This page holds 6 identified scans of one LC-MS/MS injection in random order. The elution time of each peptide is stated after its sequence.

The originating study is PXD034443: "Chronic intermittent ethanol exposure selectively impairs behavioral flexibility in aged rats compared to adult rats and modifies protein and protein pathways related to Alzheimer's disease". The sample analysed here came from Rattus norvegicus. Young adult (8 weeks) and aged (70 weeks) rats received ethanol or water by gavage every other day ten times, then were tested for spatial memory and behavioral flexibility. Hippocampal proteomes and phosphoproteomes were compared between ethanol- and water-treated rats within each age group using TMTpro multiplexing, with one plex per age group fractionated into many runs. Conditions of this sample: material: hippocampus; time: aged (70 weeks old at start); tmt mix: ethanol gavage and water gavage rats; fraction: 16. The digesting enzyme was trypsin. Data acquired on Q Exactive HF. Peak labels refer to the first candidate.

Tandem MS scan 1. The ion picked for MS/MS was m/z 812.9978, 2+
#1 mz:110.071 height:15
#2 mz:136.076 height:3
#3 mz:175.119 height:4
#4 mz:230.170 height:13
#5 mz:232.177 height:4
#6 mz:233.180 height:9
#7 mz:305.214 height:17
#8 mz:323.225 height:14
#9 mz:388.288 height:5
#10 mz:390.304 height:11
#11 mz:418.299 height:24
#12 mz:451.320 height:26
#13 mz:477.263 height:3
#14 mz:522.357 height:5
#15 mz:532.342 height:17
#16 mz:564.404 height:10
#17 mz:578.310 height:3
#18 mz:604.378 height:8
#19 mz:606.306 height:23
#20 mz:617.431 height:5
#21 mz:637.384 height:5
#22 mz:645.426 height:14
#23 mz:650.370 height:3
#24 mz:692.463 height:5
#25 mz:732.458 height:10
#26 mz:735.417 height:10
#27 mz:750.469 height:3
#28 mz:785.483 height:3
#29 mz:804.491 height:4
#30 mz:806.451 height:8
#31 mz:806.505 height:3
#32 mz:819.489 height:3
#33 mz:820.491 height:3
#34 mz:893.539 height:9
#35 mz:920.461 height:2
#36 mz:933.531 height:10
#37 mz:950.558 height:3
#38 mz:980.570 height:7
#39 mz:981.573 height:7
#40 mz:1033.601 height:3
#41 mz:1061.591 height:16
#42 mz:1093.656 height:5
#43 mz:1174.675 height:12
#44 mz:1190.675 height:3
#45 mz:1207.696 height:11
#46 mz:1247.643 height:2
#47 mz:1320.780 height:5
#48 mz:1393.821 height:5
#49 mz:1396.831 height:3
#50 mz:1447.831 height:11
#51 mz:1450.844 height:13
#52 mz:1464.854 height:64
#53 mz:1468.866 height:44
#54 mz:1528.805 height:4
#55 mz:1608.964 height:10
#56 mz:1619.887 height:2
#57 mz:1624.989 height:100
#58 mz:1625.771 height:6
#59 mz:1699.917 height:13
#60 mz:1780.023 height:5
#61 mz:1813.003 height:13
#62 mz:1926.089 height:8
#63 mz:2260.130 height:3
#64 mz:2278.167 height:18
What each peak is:
m/z 451.320: y1 +K(tmtpro)
m/z 564.404: y2 +L
m/z 692.463: y3 +Q
m/z 806.505: y4 +N
m/z 893.539: y5 +S
m/z 980.570: y6 +S
m/z 1093.656: y7 +L
m/z 1207.696: y8 +N
m/z 418.299: b1 +(tmtpro)-L
m/z 532.342: b2 +N
m/z 645.426: b3 +L
m/z 732.458: b4 +S
m/z 819.489: b5 +S
m/z 933.531: b6 +N
m/z 1061.591: b7 +Q
m/z 1174.675: b8 +L
m/z 1190.675: y8-NH3
m/z 390.304: a1
m/z 617.431: a3
m/z 1033.601: a7
m/z 804.491: parent-NH3^2
m/z 1624.989: parent
m/z 305.214: tag ion
m/z 820.491: b5+i
m/z 981.573: y6+i
Call: (tmtpro)-LNLSSNQLK(tmtpro) (almost certain, 99%)
Eluted at 61.4 min

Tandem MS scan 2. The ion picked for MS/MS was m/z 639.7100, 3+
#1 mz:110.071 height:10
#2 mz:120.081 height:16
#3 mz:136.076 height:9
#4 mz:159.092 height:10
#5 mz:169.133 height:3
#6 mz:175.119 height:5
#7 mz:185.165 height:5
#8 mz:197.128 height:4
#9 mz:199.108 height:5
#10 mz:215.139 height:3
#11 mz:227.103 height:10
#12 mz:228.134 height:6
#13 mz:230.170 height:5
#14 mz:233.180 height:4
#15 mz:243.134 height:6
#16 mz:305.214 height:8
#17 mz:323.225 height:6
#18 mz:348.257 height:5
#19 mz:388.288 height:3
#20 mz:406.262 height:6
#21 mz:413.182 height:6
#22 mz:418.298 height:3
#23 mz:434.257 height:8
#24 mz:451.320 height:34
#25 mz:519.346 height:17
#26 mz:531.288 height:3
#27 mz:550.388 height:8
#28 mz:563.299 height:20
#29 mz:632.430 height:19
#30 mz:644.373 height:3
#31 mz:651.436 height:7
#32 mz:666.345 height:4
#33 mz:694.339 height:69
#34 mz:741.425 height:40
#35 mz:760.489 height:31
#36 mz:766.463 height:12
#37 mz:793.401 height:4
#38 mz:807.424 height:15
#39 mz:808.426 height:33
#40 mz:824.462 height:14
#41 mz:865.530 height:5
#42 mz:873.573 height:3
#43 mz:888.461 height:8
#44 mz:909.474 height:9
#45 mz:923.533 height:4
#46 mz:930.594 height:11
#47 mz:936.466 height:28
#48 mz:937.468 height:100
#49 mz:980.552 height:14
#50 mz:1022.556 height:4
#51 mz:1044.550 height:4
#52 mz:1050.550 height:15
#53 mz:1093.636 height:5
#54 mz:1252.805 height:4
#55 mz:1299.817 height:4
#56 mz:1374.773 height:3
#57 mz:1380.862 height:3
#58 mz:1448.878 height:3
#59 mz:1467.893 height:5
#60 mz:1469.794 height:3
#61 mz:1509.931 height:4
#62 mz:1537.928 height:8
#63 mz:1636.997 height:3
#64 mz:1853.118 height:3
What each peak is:
m/z 175.119: y1 +R
m/z 531.288: y4 +LNE
m/z 644.373: y5 +L
m/z 741.425: y6 +P
m/z 888.461: y7 +M(ox)
m/z 1044.550: y9 +GV
m/z 406.262: b1 +(tmtpro)-T
m/z 519.346: b2 +L
m/z 632.430: b3 +L
m/z 760.489: b4 +Q
m/z 873.573: b5 +I
m/z 930.594: b6 +G
m/z 824.462: y7-CH4SO
m/z 923.533: y8-CH4SO
m/z 980.552: y9-CH4SO
m/z 1093.636: y10-CH4SO
m/z 305.214: tag ion
Call: (tmtpro)-TLLQIGVM(ox)PLLNER (almost certain, 99%)
Eluted at 90.1 min

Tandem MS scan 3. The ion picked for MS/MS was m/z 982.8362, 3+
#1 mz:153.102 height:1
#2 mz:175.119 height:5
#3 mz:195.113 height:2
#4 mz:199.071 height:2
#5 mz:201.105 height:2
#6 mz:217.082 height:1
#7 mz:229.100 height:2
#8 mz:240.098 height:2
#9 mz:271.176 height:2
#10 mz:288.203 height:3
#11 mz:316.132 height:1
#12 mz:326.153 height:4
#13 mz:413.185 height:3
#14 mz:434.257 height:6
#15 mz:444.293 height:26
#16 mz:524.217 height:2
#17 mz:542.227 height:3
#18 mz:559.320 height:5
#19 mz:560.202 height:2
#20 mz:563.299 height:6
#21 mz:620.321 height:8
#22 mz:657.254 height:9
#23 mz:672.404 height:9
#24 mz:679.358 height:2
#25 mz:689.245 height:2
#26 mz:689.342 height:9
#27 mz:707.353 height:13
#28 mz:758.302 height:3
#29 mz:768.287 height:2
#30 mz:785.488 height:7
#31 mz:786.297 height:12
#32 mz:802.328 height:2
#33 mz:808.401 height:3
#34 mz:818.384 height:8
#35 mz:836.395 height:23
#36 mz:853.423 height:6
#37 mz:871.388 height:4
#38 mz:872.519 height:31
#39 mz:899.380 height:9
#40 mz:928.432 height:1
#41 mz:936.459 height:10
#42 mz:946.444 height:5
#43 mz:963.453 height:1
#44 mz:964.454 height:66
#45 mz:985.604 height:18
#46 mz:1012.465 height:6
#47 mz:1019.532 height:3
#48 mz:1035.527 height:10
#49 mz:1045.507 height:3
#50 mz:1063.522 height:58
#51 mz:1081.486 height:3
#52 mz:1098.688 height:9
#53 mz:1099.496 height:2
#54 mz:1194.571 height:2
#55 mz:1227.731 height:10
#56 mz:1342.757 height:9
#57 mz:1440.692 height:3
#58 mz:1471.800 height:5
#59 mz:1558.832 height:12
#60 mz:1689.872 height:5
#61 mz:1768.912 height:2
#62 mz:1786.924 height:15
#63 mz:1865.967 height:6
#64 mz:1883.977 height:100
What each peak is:
m/z 175.119: y1 +R
m/z 288.203: y2 +L
m/z 444.293: y4 +GV
m/z 559.320: y5 +D
m/z 672.404: y6 +I
m/z 785.488: y7 +I
m/z 872.519: y8 +S
m/z 985.604: y9 +I
m/z 1098.688: y10 +L
m/z 1227.731: y11 +E
m/z 1342.757: y12 +D
m/z 1471.800: y13 +E
m/z 1558.832: y14 +S
m/z 1689.872: y15 +M
m/z 1786.924: y16 +P
m/z 1883.977: y17 +P
m/z 434.257: b1 +(tmtpro)-E
m/z 563.299: b2 +E
m/z 620.321: b3 +G
m/z 707.353: b4 +S
m/z 836.395: b5 +E
m/z 964.454: b6 +Q
m/z 1063.522: b7 +V
m/z 271.176: y2-NH3
m/z 1768.912: y16-H2O
m/z 1865.967: y17-H2O
m/z 689.342: b4-H2O
m/z 818.384: b5-H2O
m/z 946.444: b6-H2O
m/z 1045.507: b7-H2O
m/z 679.358: a4
m/z 808.401: a5
m/z 936.459: a6
m/z 1035.527: a7
m/z 195.113: int. PP
m/z 199.071: int. SE-H2O
m/z 201.105: int. PM-CO
m/z 217.082: int. SE
m/z 229.100: int. PM
m/z 316.132: int. PMS
m/z 326.153: int. PPM
m/z 413.185: int. PPMS
m/z 542.227: int. PPMSE
m/z 560.202: int. PMSED
m/z 657.254: int. PPMSED
m/z 689.245: int. PMSEDE
Call: (tmtpro)-EEGSEQVPPMSEDELISIIDGVLR (almost certain, 99%)
Eluted at 105.9 min

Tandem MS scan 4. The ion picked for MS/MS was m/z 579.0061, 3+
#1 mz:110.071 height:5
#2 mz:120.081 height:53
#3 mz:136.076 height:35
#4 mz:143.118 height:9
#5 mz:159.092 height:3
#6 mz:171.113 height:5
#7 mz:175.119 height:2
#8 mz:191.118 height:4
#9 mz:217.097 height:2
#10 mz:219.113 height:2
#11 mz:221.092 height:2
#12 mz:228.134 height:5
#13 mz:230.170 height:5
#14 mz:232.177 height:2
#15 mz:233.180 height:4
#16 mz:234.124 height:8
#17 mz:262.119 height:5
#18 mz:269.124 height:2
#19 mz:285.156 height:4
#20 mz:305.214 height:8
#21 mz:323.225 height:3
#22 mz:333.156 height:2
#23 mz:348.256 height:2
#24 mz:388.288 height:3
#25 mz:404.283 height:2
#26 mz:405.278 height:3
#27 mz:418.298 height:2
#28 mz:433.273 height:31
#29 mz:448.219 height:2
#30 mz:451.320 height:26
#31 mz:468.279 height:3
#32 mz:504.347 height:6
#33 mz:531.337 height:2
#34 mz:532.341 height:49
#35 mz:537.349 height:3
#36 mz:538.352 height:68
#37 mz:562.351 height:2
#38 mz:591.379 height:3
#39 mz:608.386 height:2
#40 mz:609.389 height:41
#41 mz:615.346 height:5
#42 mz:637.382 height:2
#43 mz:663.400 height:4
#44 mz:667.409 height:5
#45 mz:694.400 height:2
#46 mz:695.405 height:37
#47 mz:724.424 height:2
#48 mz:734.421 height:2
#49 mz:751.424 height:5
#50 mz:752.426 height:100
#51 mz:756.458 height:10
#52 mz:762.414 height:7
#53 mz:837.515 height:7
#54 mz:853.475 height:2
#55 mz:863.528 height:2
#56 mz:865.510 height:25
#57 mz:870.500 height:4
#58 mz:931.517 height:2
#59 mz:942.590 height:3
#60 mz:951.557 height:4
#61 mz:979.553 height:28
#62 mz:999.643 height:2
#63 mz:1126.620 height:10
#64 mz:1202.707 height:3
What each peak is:
m/z 451.320: y1 +K(tmtpro)
m/z 538.352: y2 +S
m/z 609.389: y3 +A
m/z 756.458: y4 +F
m/z 870.500: y5 +N
m/z 433.273: b1 +(tmtpro)-Q
m/z 532.341: b2 +V
m/z 695.405: b3 +Y
m/z 752.426: b4 +G
m/z 865.510: b5 +L
m/z 979.553: b6 +N
m/z 1126.620: b7 +F
m/z 591.379: y3-H2O
m/z 853.475: y5-NH3
m/z 734.421: b4-H2O
m/z 405.278: a1
m/z 504.347: a2
m/z 667.409: a3
m/z 837.515: a5
m/z 951.557: a6
m/z 143.118: int. GL-CO
m/z 171.113: int. GL
m/z 191.118: int. FA-CO
m/z 219.113: int. FA
m/z 221.092: int. YG
m/z 228.134: int. LN
m/z 234.124: int. NF-CO
m/z 262.119: int. NF
m/z 285.156: int. GLN
m/z 333.156: int. NFA
m/z 448.219: int. YGLN
m/z 120.081: imm(F)
m/z 136.076: imm(Y)
m/z 305.214: tag ion
Call: (tmtpro)-QVYGLNFASK(tmtpro) (almost certain, 99%)
Eluted at 69.6 min

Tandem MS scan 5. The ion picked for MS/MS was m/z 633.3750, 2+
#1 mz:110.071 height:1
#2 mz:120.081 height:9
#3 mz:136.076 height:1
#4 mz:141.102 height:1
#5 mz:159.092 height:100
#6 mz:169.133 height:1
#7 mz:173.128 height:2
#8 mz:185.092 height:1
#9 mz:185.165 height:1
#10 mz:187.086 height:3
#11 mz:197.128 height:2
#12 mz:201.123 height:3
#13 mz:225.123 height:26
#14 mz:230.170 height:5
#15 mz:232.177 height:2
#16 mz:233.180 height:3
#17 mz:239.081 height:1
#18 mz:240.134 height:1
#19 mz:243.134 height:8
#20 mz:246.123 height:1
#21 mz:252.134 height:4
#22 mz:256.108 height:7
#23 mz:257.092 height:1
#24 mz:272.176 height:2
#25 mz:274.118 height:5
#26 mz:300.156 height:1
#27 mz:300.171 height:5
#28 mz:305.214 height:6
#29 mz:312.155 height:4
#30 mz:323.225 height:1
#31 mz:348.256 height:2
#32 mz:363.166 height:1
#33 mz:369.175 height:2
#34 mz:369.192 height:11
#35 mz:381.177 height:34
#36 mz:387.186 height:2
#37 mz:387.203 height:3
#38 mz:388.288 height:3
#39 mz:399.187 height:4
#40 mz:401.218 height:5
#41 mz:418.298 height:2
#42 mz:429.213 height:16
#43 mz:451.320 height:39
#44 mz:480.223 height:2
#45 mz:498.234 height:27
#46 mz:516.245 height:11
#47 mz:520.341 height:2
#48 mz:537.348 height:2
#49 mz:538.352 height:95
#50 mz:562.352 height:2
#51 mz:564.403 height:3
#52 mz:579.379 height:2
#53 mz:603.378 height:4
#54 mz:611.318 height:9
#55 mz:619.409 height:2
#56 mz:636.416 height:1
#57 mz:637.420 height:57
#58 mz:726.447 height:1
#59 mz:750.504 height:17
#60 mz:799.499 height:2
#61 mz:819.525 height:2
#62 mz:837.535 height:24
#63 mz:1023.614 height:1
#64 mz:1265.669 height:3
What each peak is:
m/z 451.320: y1 +K(tmtpro)
m/z 538.352: y2 +S
m/z 637.420: y3 +V
m/z 750.504: y4 +L
m/z 837.535: y5 +S
m/z 1023.614: y6 +W
m/z 243.134: b2 +(ac)-SL
m/z 429.213: b3 +W
m/z 516.245: b4 +S
m/z 520.341: y2-H2O
m/z 619.409: y3-H2O
m/z 819.525: y5-H2O
m/z 225.123: b2-H2O
m/z 498.234: b4-H2O
m/z 611.318: b5-H2O
m/z 401.218: a3
m/z 173.128: int. SL-CO
m/z 201.123: int. SL
m/z 246.123: int. WS-CO
m/z 256.108: int. WS-H2O
m/z 272.176: int. LW-CO
m/z 274.118: int. WS
m/z 300.171: int. LW
m/z 369.192: int. LWS-H2O
m/z 387.203: int. LWS
m/z 159.092: imm(W)
m/z 305.214: tag ion
Call: (ac)-SLWSLVSK(tmtpro) (almost certain, 99%)
Eluted at 101.6 min

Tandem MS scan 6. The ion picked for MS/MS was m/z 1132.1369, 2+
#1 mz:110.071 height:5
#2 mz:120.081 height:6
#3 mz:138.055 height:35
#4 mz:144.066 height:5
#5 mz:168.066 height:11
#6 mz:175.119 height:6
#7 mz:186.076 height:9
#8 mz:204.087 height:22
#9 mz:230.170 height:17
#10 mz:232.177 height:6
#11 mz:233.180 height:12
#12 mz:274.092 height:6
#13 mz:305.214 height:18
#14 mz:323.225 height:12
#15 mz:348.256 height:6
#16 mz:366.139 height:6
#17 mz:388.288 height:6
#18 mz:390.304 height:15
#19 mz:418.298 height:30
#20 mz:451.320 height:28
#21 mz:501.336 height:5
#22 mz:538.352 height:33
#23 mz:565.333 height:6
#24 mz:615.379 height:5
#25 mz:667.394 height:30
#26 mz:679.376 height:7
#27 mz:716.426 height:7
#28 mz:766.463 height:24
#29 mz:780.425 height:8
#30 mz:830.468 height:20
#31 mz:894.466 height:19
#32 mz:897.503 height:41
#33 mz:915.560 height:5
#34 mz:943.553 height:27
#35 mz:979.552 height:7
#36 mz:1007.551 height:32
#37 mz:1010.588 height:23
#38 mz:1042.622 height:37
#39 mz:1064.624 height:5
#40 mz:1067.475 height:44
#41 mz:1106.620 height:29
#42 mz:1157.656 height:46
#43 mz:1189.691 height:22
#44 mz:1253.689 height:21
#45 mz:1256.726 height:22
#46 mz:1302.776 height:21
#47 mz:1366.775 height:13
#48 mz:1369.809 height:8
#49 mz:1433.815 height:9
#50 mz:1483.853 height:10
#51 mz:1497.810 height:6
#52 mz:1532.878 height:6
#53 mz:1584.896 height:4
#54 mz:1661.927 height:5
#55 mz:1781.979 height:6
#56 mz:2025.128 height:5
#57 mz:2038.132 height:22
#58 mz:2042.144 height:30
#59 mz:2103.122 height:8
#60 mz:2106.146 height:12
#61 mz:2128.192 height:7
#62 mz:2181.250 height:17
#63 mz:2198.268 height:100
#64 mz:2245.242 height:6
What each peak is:
m/z 451.320: y1 +K(tmtpro)
m/z 538.352: y2 +S
m/z 667.394: y3 +E
m/z 766.463: y4 +V
m/z 897.503: y5 +M
m/z 1010.588: y6 +I
m/z 1157.656: y7 +F
m/z 1256.726: y8 +V
m/z 1369.809: y9 +L
m/z 1483.853: y10 +N
m/z 1584.896: y11 +T
m/z 418.298: b1 +(tmtpro)-L
m/z 565.333: b2 +M(ox)
m/z 679.376: b3 +N
m/z 780.425: b4 +T
m/z 894.466: b5 +N
m/z 1007.551: b6 +L
m/z 1106.620: b7 +V
m/z 1253.689: b8 +F
m/z 1366.775: b9 +I
m/z 1497.810: b10 +M
m/z 1781.979: y13-CH4SO
m/z 501.336: b2-CH4SO
m/z 615.379: b3-CH4SO
m/z 716.426: b4-CH4SO
m/z 830.468: b5-CH4SO
m/z 943.553: b6-CH4SO
m/z 1042.622: b7-CH4SO
m/z 1189.691: b8-CH4SO
m/z 1302.776: b9-CH4SO
m/z 1433.815: b10-CH4SO
m/z 1532.878: b11-CH4SO
m/z 1661.927: b12-CH4SO
m/z 390.304: a1
m/z 979.552: a6
m/z 120.081: imm(F)
m/z 305.214: tag ion
Call: (tmtpro)-LM(ox)NTNLVFIMVESK(tmtpro) (almost certain, 99%)
Eluted at 96.0 min